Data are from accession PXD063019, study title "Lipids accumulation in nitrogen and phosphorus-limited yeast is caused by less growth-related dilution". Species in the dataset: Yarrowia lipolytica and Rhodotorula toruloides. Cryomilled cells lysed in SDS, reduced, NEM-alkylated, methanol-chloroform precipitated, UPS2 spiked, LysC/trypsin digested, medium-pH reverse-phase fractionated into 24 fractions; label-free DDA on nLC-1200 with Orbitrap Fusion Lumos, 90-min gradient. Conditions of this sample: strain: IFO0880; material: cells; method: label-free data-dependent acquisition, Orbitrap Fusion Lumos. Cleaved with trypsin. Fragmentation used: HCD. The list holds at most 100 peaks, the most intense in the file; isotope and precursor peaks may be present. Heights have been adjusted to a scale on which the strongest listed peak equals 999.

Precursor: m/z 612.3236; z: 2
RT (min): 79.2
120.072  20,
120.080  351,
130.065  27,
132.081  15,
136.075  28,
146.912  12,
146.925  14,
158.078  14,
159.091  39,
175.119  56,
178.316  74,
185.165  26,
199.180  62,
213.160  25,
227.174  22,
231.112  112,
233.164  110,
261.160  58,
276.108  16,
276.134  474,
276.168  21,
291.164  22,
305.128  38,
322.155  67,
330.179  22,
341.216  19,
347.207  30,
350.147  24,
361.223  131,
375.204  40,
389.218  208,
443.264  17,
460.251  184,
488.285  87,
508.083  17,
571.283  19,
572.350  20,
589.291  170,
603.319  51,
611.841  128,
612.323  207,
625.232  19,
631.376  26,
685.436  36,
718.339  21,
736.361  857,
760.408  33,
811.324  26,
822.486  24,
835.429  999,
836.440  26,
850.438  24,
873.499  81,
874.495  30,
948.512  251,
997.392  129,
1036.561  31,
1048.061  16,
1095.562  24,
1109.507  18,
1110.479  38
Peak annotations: y7 835.43, y6 736.36, b3 276.13, imm(F) 120.08, y8 948.51, b4 389.22, p(2+) 612.32, y4 460.25, y5 589.29, a4 361.22, FI-28 internal 233.16, b5 488.29, FI internal 261.16, y1 175.12, p-18(2+) 603.32, y7 13C 836.44, IV-28 internal 185.17, IV internal 213.16, y5-18 571.28
Best hit: GAFIVFEGLDR - firm, 99%
Modifications: none; Formula: C57H86N14O16; Monoisotopic mass: 1222.6346 Da; Precursor error: -1.6 ppm; Bond coverage: 6 of 10; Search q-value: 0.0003; Stretches of unproven order: G1-F3, G8-D10